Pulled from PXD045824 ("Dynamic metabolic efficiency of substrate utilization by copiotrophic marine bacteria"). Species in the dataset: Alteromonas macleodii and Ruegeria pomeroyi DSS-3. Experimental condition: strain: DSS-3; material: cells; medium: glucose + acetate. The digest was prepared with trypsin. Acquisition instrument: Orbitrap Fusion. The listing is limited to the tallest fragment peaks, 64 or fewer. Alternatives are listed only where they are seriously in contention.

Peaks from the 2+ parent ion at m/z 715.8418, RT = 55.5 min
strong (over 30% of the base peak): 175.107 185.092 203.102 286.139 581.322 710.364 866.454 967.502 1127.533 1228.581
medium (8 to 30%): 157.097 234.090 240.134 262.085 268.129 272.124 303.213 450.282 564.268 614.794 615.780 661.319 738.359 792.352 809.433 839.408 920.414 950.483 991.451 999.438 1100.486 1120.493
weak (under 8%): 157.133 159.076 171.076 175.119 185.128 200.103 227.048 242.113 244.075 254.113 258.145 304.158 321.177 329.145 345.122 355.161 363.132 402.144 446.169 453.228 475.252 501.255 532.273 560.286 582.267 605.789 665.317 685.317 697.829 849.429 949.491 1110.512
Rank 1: TTTC(+57.02)TGVEMFRK, 99%
Precursor mass error: -0.2 ppm
Share of listed intensity explained: 73%
Cleavages seen: 10 of 11
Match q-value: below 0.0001
From protein: Elongation factor Tu (tuf1, Q5LMR5)
Organism: Ruegeria pomeroyi
Observed mass: 1429.669 Da
Annotated peaks: 303.21 -> y2+, 450.28 -> y3+, 581.32 -> y4+, 710.36 -> y5+, 809.43 -> y6+, 866.45 -> y7+, 967.50 -> y8+, 1127.53 -> y9+, 564.27 -> y9++, 1228.58 -> y10+, 614.79 -> y10++, 665.32 -> y11++, 203.10 -> b2+, 849.43 -> y7-NH3+, 949.49 -> y8-H2O+, 950.48 -> y8-NH3+, 475.25 -> y8-H2O++, 1110.51 -> y9-NH3+, 605.79 -> y10-H2O++, 185.09 -> b2-H2O+, 286.14 -> b3-H2O+, 446.17 -> b4-H2O+, 175.11 -> a2+, 157.10 -> int(GV), 159.08 -> int(TG), 234.09 -> int(TC(+57.02)-CO), 240.13 -> int(TGV-H2O), 244.08 -> int(TC(+57.02)-H2O), 258.15 -> int(TGV), 262.09 -> int(TC(+57.02)), 345.12 -> int(TTC(+57.02)-H2O), 363.13 -> int(TTC(+57.02))
Probably mixed in: LAQEAQMEVEER (2+, m/z 716.84): 175.12 -> y1+, 185.13 -> b2+, 304.16 -> y2+, 532.27 -> y4+, 661.32 -> y5+, 792.35 -> y6+, 920.41 -> y7+, 991.45 -> y8+, 1120.49 -> y9+